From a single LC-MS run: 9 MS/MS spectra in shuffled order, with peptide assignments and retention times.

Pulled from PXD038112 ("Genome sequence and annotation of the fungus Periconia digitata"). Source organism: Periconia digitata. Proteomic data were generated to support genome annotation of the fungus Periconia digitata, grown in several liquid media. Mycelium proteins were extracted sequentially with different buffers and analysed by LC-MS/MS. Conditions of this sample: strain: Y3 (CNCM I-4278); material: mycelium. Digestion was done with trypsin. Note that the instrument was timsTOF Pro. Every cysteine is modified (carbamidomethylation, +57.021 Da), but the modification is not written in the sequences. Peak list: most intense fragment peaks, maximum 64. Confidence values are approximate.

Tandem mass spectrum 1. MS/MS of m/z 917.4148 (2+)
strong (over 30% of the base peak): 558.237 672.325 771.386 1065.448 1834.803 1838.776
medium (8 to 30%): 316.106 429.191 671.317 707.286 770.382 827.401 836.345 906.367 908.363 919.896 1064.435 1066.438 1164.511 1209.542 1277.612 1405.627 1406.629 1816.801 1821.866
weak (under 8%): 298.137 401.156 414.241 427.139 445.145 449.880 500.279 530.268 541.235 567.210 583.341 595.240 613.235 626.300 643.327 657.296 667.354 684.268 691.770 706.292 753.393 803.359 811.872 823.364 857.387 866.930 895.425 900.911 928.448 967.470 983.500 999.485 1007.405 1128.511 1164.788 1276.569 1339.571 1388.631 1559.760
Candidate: DEAIEIVGTAEGCDQAR
Chance of being right: 0.99
Competing matches: none
Explained peaks:
b5: 558.237
y10: 1064.435
b7: 770.382
b6: 671.317
b3: 316.106
y13 isotope: 1406.629
y13: 1405.627
b4: 429.191
y8: 906.367
b8: 827.401
y6: 706.292
y9: 1007.405
b9: 928.448
b11: 1128.511
b10: 999.485
y12: 1276.569
Recorded at 28.4 min

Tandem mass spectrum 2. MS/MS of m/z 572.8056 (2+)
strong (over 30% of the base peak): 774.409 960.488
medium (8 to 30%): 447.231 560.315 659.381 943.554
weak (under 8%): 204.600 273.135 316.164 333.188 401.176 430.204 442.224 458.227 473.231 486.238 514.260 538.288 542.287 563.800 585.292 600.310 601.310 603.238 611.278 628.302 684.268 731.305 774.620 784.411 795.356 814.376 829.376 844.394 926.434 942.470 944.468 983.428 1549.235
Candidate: AIWDVINWK
Chance of being right: 0.99
Competing matches: none
Explained peaks:
y7: 960.488
y6: 774.409
y5: 659.381
y4: 560.315
y3: 447.231
b5: 585.292
y2: 333.188
WDV internal: 401.176
DVIN internal: 442.224
y3-NH3: 430.204
IWDV internal: 514.260
y2-NH3: 316.164
y7-H2O: 942.470
prec-H2O^2: 563.800
Recorded at 38.3 min

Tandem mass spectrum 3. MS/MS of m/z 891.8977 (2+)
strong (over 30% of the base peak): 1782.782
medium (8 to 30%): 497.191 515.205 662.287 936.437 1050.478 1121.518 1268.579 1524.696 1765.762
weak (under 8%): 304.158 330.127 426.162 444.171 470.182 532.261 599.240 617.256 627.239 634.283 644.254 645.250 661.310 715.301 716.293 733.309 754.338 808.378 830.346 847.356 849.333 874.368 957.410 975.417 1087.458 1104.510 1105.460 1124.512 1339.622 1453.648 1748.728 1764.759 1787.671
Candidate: EEANAFANQFEEVER
Chance of being right: 0.99
Competing matches: none
Explained peaks:
prec: 1782.782
y9: 1121.518
y10: 1268.579
y8: 1050.478
y7: 936.437
b5: 515.205
y13: 1524.696
b5-H2O: 497.191
y6: 808.378
y12: 1453.648
b6-NH3: 645.250
b7: 733.309
y5: 661.310
y11: 1339.622
b7-NH3: 716.293
y4: 532.261
y2: 304.158
b9: 975.417
b4: 444.171
b4-H2O: 426.162
y13-NH3^2: 754.338
b7-H2O: 715.301
b8: 847.356
b3: 330.127
b9-H2O: 957.410
b6-H2O: 644.254
b10-NH3: 1105.460
Recorded at 29.3 min

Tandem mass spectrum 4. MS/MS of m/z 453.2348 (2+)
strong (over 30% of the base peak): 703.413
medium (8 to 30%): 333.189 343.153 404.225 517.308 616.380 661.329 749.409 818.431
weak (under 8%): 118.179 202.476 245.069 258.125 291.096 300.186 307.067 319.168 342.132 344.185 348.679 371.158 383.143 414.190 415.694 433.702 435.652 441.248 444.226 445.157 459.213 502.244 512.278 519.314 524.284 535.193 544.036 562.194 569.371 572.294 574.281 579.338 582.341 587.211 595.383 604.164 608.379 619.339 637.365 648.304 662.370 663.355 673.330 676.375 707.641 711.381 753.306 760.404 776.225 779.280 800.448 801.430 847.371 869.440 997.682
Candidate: SDSVLAWK
Chance of being right: 0.99
Competing matches: none
Explained peaks:
y6: 703.413
y4: 517.308
y3: 404.225
y5: 616.380
y7: 818.431
y2: 333.189
prec-H2O^2: 444.226
b5: 502.244
SVL internal: 300.186
Recorded at 23.3 min

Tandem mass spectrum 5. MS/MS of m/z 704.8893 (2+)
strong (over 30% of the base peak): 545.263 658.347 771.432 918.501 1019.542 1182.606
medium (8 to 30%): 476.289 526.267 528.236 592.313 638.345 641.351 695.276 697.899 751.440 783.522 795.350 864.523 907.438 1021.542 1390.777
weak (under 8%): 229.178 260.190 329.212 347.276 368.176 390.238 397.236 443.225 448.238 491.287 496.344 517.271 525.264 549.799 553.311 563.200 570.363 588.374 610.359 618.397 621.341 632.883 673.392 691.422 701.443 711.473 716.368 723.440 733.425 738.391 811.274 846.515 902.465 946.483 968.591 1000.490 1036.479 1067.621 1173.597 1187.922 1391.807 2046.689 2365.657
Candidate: ILYTFLLPGSER
Chance of being right: 0.99
Competing matches: none
Explained peaks:
y7: 771.432
y5: 545.263
y9: 1019.542
y8: 918.501
y10: 1182.606
y6: 658.347
b5: 638.345
b7: 864.523
y5-NH3: 528.236
b6: 751.440
LYTF internal: 525.264
b4: 491.287
b6-H2O: 733.425
a5: 610.359
b3: 390.238
a6: 723.440
b7-H2O: 846.515
Recorded at 37.3 min

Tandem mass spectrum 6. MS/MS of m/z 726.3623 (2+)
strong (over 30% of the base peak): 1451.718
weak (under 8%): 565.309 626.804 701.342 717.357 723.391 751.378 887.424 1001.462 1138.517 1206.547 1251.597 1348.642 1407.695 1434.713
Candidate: TVLHNWPDDGAVK
Chance of being right: 0.99
Competing matches: none
Explained peaks:
prec: 1451.718
y10: 1138.517
y11: 1251.597
y9: 1001.462
y7: 701.342
y8: 887.424
b6: 751.378
b11: 1206.547
b5: 565.309
prec-H2O^2: 717.357
a6: 723.391
Recorded at 18.6 min

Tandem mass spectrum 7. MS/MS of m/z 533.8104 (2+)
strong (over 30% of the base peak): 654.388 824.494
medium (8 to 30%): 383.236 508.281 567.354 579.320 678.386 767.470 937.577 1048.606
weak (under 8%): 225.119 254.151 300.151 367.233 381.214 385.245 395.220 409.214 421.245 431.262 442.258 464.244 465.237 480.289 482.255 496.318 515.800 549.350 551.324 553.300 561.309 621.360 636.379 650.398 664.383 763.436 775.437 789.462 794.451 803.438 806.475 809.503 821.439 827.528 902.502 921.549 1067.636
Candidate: ELGISALHVK
Chance of being right: 0.99
Competing matches: none
Explained peaks:
y8: 824.494
y6: 654.388
y5: 567.354
y3: 383.236
y7: 767.470
y9: 937.577
SALH internal: 409.214
y4: 496.318
y8-H2O: 806.475
b8-H2O: 803.438
b2-H2O: 225.119
b5-H2O: 482.255
b3: 300.151
b8: 821.439
y6-H2O: 636.379
b9-H2O: 902.502
b6-H2O: 553.300
b4-H2O: 395.220
Recorded at 22.9 min

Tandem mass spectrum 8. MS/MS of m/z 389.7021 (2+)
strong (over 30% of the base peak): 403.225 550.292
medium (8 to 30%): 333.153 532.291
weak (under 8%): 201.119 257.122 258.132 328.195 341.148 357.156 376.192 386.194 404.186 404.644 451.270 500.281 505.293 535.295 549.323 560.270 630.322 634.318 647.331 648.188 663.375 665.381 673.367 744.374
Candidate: DLFGQAK
Chance of being right: 0.90
Competing matches: none
Explained peaks:
y5: 550.292
y4: 403.225
FGQ internal: 333.153
GQA internal: 257.122
y3-H2O: 328.195
y6: 663.375
b3: 376.192
Recorded at 18.6 min

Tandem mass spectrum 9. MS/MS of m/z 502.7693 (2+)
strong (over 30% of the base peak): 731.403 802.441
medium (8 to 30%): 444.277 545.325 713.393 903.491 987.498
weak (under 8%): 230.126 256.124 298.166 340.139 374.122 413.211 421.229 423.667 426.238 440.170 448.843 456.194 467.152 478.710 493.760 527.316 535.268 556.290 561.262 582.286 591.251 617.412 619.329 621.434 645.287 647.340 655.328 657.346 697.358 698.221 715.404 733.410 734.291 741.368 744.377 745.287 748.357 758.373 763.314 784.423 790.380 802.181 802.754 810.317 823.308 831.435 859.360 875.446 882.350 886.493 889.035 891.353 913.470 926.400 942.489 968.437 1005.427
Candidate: TTAWTPVTK
Chance of being right: 0.99
Competing matches: none
Explained peaks:
y7: 802.441
y6: 731.403
y5: 545.325
y4: 444.277
y6-H2O: 713.393
y8: 903.491
y7-H2O: 784.423
prec-H2O^2: 493.760
b5: 561.262
y5-H2O: 527.316
b3-H2O: 256.124
Recorded at 16.0 min